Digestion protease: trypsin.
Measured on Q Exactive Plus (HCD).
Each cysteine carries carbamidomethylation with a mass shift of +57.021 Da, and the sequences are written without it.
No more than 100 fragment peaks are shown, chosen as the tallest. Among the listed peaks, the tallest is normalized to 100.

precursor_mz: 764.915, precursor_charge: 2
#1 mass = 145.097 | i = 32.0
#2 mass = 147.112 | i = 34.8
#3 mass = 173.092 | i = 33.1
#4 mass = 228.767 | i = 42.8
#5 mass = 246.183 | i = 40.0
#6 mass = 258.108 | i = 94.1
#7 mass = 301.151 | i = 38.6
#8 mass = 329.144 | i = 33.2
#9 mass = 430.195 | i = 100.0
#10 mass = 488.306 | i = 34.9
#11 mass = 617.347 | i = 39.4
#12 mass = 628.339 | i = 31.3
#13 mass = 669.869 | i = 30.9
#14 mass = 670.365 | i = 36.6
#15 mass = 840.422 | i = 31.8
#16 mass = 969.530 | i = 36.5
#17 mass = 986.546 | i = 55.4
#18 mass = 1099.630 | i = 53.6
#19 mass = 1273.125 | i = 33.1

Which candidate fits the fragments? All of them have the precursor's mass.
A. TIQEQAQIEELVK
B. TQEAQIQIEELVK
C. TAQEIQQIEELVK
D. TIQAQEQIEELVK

C; TAQEIQQIEELVK. Matched b and y ions stand at 4 for A, 6 for B, 9 for C and 4 for D.

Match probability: 99%
Peak identities:
m/z 147.112: y1+ +K
m/z 246.183: y2+ +V
m/z 488.306: y4+ +EL
m/z 617.347: y5+ +E
m/z 986.546: y8+ +QQI
m/z 1099.630: y9+ +I
m/z 173.092: b2+ +TA
m/z 301.151: b3+ +Q
m/z 430.195: b4+ +E
m/z 969.530: y8-NH3+
m/z 669.869: y11-H2O++
m/z 670.365: y11-NH3++
m/z 145.097: a2+
m/z 258.108: int. QE
m/z 329.144: int. AQE